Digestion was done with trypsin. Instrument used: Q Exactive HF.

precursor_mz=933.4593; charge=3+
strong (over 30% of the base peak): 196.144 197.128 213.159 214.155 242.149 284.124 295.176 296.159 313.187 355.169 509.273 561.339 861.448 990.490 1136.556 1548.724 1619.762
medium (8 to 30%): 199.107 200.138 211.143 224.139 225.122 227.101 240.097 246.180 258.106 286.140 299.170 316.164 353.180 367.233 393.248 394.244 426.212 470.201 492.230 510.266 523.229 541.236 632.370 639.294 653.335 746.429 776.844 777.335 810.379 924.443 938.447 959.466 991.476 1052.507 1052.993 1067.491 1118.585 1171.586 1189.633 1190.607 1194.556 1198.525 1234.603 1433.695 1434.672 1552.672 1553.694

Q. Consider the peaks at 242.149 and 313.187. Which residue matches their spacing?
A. A residue mass of 71.037, that of alanine (A), matches the observed gap of 71.038.

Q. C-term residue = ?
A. K, that is, lysine.

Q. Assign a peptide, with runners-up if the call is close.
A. QLAVDPAWANLADDEAKEDNAPAFVK (99%)

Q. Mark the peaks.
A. y2 (246.180), y3 (393.248), y3++ (197.128), y5 (561.339), y6 (632.370), y7 (746.429), y8 (861.448), y9 (990.490), y10 (1118.585), y11 (1189.633), y13 (1433.695), y14 (1548.724), y15 (1619.762), y15++ (810.379), y18++ (959.466), y19++ (1052.507), y21++ (1136.556), b2 (242.149), b3 (313.187), y23-H2O++ (1234.603), b2-H2O (224.139), b2-NH3 (225.122), b3-H2O (295.176), b3-NH3 (296.159), b4-H2O (394.244), b5-H2O (509.273), b23-H2O++ (1194.556), a2 (214.155), int AK (200.138), int DPA (284.124), int AVD (286.140), int ANL (299.170), int PAF (316.164), int PAWA (426.212), int DPAW (470.201)

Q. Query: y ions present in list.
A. y2, y3, y5, y6, y7, y8, y9, y10, y11, y13, y14, y15, y18, y19 and y21.